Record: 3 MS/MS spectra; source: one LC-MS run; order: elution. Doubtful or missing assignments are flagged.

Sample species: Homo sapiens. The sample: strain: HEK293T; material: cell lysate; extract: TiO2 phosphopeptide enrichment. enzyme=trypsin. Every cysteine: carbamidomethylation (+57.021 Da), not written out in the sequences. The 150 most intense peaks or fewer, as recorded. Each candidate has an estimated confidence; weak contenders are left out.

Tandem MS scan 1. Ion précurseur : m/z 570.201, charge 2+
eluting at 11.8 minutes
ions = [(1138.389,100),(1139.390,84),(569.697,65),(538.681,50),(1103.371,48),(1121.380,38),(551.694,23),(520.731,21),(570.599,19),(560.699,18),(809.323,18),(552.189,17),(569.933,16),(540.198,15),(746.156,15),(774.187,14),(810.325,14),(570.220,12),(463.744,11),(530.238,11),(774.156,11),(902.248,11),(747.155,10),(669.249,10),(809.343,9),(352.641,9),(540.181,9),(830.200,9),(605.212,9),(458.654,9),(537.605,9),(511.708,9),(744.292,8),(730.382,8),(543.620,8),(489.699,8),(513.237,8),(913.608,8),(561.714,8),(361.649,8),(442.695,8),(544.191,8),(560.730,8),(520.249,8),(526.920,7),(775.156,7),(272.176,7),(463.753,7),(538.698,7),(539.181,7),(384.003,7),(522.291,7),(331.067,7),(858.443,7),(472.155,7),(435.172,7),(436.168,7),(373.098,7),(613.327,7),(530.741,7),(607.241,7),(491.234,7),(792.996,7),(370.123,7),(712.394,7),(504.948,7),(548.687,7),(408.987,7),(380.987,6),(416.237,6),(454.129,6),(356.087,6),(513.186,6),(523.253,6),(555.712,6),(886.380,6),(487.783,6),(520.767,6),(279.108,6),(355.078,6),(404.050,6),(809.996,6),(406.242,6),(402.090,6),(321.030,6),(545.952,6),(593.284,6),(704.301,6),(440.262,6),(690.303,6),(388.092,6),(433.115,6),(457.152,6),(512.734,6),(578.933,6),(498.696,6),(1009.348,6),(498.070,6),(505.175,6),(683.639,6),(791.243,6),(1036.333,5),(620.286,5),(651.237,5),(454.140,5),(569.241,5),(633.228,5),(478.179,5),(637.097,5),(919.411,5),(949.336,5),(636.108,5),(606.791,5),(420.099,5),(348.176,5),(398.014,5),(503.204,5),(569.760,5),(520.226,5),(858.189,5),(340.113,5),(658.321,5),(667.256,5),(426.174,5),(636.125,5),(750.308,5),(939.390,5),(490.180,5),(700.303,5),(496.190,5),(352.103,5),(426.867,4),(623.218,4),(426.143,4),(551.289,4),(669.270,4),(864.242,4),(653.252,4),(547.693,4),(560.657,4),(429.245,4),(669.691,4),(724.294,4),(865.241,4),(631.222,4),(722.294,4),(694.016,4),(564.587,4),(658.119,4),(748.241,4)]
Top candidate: SY[+79.9663]GCVECGK
Conf.: favoured, 75%
Other contenders: S[+79.9663]YGCVECGK [outside chance, 10%]
Peaks accounted for (top candidate): 1139.390 is prec+, 809.323 is y(7)+, 810.325 is y(7)+ M+1, 331.067 is b(2)+, 388.092 is b(3)+

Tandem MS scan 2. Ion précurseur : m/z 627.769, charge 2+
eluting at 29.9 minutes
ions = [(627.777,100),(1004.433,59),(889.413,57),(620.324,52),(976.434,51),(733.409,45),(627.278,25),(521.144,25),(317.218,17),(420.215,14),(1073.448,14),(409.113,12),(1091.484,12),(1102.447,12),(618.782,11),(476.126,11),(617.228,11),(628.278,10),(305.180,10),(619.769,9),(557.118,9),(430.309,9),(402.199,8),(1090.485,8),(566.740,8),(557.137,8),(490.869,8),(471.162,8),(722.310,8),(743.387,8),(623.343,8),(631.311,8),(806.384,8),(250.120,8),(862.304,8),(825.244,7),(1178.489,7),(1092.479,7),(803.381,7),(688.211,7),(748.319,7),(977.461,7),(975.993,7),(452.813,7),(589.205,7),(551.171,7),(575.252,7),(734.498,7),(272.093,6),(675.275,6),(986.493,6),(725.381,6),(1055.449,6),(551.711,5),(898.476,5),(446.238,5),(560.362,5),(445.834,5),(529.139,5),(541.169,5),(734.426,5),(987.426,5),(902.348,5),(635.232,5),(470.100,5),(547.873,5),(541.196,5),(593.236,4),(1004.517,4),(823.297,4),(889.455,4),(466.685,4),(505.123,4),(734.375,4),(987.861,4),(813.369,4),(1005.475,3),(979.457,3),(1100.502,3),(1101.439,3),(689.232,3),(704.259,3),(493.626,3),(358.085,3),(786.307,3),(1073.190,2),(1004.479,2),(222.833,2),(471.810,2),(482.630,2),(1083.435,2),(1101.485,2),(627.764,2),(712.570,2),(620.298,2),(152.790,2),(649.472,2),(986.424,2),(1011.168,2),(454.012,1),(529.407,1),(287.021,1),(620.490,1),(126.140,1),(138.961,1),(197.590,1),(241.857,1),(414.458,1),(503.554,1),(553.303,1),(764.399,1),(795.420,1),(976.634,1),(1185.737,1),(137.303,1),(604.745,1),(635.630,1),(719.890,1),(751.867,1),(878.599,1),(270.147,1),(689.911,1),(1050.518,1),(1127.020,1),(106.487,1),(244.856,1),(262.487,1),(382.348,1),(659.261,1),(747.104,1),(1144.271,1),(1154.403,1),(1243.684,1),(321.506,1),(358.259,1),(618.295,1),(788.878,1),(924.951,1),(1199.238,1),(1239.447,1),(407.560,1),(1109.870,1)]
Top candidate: SYDSY[+79.9663]EILGK
Conf.: probable, 90%
Intensity explained: 27%
Peaks accounted for: 627.777 is prec++, 1004.433 is y(8)+, 889.413 is y(7)+, 317.218 is y(3)+, 628.278 is prec++ M+1, 430.309 is y(4)+, 825.244 is b(6)+, 575.252 is y(9)-H2O++, 987.426 is y(8)-NH3+, 986.424 is y(8)-H2O+

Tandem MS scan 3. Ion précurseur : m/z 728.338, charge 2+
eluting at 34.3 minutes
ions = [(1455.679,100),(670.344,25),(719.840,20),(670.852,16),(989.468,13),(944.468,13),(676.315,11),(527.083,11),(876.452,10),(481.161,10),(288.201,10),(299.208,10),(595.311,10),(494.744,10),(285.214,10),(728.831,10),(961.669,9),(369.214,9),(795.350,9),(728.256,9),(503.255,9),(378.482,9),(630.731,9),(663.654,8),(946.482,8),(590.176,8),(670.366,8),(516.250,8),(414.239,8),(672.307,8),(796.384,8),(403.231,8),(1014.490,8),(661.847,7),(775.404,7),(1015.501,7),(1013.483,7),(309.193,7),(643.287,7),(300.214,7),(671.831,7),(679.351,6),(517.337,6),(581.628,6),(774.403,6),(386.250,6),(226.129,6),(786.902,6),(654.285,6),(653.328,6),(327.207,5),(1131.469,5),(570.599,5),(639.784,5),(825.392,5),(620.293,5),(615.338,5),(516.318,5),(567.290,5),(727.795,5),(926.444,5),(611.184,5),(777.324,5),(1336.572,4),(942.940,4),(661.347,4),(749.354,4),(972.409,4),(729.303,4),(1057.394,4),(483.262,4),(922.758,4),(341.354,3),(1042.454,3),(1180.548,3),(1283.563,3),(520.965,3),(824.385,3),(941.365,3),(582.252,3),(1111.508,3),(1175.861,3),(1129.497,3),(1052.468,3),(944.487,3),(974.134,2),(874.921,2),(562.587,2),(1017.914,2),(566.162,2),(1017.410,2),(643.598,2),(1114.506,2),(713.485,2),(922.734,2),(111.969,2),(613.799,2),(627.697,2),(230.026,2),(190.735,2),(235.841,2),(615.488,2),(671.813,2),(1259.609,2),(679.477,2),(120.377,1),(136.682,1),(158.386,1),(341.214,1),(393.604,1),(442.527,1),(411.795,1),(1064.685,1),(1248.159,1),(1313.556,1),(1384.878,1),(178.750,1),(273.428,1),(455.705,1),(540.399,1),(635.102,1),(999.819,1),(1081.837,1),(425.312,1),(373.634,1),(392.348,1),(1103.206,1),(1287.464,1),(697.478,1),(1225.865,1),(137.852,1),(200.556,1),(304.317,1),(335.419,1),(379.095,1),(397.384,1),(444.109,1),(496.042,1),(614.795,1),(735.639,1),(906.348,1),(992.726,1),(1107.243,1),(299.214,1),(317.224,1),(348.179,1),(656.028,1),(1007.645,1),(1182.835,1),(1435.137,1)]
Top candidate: LGGVSS[+79.9663]TEELDIR
Conf.: probable, 90%
Other contenders: LGGVSST[+79.9663]EELDIR [outside chance, 10%]
Intensity explained: 29%
Peaks accounted for (top candidate): 1455.679 is prec+, 719.840 is prec-NH3++, 944.468 is y(8)-H3PO4+, 288.201 is y(2)+, 299.208 is a(4)+, 516.250 is y(9)-H3PO4++, 414.239 is b(5)+, 403.231 is y(3)+, 309.193 is b(4)-H2O+, 643.287 is y(11)++, 679.351 is prec-H3PO4++, 774.403 is y(6)+, 327.207 is b(4)+, 516.318 is y(4)+, 483.262 is b(6)-H3PO4+, 1042.454 is y(8)+, 1129.497 is y(9)+, 671.813 is y(12)++